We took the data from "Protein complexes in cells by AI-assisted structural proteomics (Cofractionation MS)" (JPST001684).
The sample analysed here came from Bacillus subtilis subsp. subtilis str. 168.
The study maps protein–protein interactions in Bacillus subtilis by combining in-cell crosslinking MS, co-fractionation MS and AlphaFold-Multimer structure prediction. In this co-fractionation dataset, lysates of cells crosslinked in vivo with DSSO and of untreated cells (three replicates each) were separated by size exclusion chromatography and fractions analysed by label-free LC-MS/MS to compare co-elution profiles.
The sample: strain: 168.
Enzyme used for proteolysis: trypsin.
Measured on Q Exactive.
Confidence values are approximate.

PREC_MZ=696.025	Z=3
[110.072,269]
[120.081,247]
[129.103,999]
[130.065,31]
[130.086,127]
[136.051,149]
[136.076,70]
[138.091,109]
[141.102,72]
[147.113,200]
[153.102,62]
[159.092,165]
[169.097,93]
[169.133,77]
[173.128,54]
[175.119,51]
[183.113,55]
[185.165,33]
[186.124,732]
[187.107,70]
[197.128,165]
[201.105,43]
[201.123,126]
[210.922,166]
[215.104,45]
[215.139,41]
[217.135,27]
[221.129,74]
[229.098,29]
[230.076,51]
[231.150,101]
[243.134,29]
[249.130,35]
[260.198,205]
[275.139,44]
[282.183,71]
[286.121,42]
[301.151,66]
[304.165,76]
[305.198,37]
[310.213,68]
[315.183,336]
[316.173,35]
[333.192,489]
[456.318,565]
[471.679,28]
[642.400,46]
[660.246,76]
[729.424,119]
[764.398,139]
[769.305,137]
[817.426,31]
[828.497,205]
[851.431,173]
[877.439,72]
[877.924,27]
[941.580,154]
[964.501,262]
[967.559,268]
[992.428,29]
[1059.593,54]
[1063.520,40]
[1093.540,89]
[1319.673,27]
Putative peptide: GKFPMGM[+15.9949]GGEHLVSWPVIK
Match confidence: 55%
Other contenders: GKFPM[+15.9949]GMGGEHLVSWPVIK (confidence 40%)
From protein: Agmatinase (speB, P70999); Organism: Bacillus subtilis
Identified fragments, assuming the first: 110.072 [immonium H] | 120.081 [immonium F] | 129.103 [y1-H2O+] | 130.086 [y1-NH3+] | 147.113 [y1+] | 159.092 [immonium W] | 169.097 [b2-NH3+] | 169.133 [internal-PV-CO] | 186.124 [b2+] | 187.107 [internal-VS] | 197.128 [internal-PV] | 201.105 [internal-PM-CO] | 229.098 [internal-PM] | 260.198 [y2+] | 286.121 [internal-PMG] | 305.198 [a3+] | 310.213 [internal-PVI] | 315.183 [b3-H2O+] | 333.192 [b3+] | 456.318 [y4+] | 642.400 [y5+] | 729.424 [y6+] | 828.497 [y7+] | 877.439 [y16++] | 941.580 [y8+]